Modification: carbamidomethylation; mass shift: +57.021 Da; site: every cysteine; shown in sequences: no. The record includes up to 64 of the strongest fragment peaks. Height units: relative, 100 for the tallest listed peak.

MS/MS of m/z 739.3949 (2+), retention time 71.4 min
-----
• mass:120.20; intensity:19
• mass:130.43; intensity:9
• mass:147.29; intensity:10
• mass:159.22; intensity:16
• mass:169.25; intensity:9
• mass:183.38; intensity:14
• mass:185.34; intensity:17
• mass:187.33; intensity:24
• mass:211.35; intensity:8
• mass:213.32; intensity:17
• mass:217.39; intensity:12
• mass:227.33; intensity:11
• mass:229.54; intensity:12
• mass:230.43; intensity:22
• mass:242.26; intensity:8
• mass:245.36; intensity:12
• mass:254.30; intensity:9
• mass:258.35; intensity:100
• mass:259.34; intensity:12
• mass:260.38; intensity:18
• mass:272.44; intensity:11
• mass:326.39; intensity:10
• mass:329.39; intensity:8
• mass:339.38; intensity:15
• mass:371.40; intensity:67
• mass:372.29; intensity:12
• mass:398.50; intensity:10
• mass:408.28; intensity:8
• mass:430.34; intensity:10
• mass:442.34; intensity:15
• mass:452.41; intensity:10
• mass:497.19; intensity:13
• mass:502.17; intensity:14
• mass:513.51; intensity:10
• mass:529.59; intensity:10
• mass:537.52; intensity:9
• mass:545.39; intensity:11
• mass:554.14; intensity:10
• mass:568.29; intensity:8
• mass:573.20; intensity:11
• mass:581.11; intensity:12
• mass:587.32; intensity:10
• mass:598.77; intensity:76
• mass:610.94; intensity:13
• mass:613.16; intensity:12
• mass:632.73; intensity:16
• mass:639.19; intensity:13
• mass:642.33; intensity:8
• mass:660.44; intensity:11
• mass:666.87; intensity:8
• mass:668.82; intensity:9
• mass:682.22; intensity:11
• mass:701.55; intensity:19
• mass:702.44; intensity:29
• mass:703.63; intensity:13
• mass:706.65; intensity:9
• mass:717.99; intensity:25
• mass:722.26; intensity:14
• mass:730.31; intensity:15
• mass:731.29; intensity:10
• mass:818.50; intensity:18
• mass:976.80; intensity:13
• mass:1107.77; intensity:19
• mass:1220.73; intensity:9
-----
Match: AWLMASGYPLQLK (near certain)
Modifications: none
Monoisotopic mass: 1476.7799 Da
Mass error: -3.2 ppm
Bond coverage: 7 of 12
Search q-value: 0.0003
Source protein: SURP and G-patch domain-containing protein 2 (Sugp2, Q8CH09)
Residues: 523-535
Fragment annotation: 147.29 -> y1; 260.38 -> y2; 598.77 -> y5; 818.50 -> y7; 976.80 -> y9; 1107.77 -> y10; 1220.73 -> y11; 258.35 -> b2; 371.40 -> b3; 660.44 -> b6; 242.26 -> y2-H2O; 230.43 -> a2; 159.22 -> immonium W; 372.29 -> b3 isotope

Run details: This one is from Mus musculus. Conditions of this sample: material: retina; genotype: RhoP23H/WT heterozygous; health: retinitis pigmentosa model (autosomal dominant). Protease used: trypsin. The mass spectrometer used was Orbitrap Fusion Lumos, with HCD as the fragmentation method. MS2 resolution: low (0.5 m/z tolerance).